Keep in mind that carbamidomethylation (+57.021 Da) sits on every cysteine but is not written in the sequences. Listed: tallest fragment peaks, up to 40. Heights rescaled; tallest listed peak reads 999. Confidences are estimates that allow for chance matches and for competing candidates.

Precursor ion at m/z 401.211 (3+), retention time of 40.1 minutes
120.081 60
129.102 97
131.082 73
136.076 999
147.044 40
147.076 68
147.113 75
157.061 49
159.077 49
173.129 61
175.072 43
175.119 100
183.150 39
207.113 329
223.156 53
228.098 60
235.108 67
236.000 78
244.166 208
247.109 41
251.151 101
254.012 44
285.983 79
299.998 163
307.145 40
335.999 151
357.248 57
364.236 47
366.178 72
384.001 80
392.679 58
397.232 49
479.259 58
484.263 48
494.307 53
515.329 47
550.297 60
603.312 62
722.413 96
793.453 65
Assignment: YASINAHRNR
Assignment confidence: weak, 60%
Ion assignments:
Y immonium	136.076
y1	175.119
a2	207.113
b2	235.108
y8 2+	484.263

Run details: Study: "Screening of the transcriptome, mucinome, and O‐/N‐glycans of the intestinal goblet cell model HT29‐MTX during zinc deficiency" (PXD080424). The sample material stems from Homo sapiens. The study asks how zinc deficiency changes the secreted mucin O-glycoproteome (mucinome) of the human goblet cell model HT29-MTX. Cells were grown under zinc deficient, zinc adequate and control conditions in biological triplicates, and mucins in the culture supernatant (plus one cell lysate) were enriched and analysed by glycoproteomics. Peptides were generated by digestion with trypsin. The peptide ions were fragmented by HCD; the mass spectrometer was Orbitrap Eclipse.